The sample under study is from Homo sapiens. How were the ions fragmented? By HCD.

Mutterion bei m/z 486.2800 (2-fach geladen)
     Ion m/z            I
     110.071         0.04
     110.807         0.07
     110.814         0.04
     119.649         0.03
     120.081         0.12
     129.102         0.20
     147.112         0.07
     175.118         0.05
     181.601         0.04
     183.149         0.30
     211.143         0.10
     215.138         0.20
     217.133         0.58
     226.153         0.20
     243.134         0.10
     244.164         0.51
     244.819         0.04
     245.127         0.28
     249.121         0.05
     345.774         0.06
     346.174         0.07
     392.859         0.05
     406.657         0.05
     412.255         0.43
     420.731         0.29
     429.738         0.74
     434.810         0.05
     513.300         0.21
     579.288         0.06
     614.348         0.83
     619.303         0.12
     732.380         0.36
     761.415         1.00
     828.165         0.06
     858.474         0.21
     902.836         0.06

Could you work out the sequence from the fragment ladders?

Precursor record: m/z 486.2800 | charge 2+ | neutral mass 970.545 Da.

y series, reading in from the C-terminus, initial value water plus a proton (19.018):
y1 147.112: +128.094 = K
y2 244.164: +97.052 = P
y4 412.255: +168.091 = a gap, perhaps A + P
y5 513.300: +101.045 = T
y6 614.348: +101.048 = T
y7 761.415: +147.067 = F
y8 858.474: +97.059 = P
Interval from the last y ion to the full peptide (MH+): 113.08 = L/I

Result: LPFTT[gap 168.091]PK, incomplete where a mass is shown. Read L as L or I.

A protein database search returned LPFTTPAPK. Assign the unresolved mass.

168.091 Da is PA, whose residues add up to 168.090.
Whole peptide: calculated 970.549 Da, measured 970.545.

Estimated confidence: 99%
Matched peaks:
120.081 → immonium F
129.102 → y1-H2O
147.112 → y1
183.149 → a2
211.143 → b2
217.133 → int. PF-CO
226.153 → y2-H2O
244.164 → y2
245.127 → int. PF
249.121 → int. FT
346.174 → int. PFT
412.255 → y4
420.731 → y8-H2O²⁺
429.738 → y8²⁺
513.300 → y5
614.348 → y6
761.415 → y7
858.474 → y8